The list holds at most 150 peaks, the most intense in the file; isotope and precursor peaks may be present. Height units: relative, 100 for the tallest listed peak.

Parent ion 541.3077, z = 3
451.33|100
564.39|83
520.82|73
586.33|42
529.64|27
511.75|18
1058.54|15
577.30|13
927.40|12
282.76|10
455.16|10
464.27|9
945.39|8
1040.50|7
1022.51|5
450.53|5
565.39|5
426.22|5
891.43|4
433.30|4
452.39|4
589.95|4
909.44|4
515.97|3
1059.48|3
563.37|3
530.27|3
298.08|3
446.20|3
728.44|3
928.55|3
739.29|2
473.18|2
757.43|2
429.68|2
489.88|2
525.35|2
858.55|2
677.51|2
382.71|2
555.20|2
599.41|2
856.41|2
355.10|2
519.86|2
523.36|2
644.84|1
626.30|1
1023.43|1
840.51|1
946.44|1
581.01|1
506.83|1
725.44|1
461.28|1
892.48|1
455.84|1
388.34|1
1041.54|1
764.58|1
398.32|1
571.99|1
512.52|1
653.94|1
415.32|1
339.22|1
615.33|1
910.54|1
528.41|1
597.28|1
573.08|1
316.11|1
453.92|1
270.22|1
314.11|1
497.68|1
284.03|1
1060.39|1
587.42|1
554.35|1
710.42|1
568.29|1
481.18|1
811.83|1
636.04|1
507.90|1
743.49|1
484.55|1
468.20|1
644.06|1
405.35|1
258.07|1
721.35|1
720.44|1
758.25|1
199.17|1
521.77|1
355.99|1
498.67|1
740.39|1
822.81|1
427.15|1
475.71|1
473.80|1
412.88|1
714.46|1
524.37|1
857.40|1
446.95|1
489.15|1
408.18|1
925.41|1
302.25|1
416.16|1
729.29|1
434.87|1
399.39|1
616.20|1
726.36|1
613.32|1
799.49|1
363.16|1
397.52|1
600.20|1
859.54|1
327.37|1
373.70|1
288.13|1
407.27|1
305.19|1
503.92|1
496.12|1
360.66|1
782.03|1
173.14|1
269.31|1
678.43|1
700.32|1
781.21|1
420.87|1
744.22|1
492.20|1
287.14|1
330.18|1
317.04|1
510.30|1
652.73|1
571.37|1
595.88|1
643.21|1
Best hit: EWGAEALTSLIK(+304.21) - 0.99
Mods: a TMTpro tag on K12
Calculated mass: 1620.9048 Da
Explained intensity: 78%
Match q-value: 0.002
Taxon: Homo sapiens
Stretches of unproven order: E1-A4
Fragment annotation: 282.76: y_2^2+ | 298.08: b_2-18 | 426.22: b_4-18 | 427.15: b_4-18 iso1 | 429.68: b_8^2+ | 451.33: y_1 | 452.39: y_1 iso1 | 464.27: b_9-18^2+ | 473.18: b_9^2+ | 489.88: y_6^2+ | 520.82: b_10-18^2+ | 525.35: y_7^2+ | 529.64: b_10^2+ | 564.39: y_2 | 565.39: y_2 iso1 | 577.30: b_11-18^2+ | 586.33: b_11^2+ | 589.95: y_8^2+ | 739.29: b_7-18 | 740.39: b_7-18 iso1 | 757.43: b_7 | 758.25: b_7 iso1 | 858.55: b_8 | 859.54: b_8 iso1 | 927.40: b_9-18 | 928.55: b_9-18 iso1 | 945.39: b_9 | 946.44: b_9 iso1 | 1040.50: b_10-18 | 1041.54: b_10-18 iso1 | 1058.54: b_10 | 1059.48: b_10 iso1

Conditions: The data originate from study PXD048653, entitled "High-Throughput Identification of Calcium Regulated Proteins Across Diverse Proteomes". organism=Homo sapiens. Sample details: strain: HEK293T; material: cell lysate, soluble fraction after heating; treatment: thermal gradient 42-62 °C (PISA); fraction: 3. Digestion enzyme: trypsin. Recorded with CID fragmentation (instrument: Orbitrap Eclipse). Fragment m/z values are accurate only to about 0.5.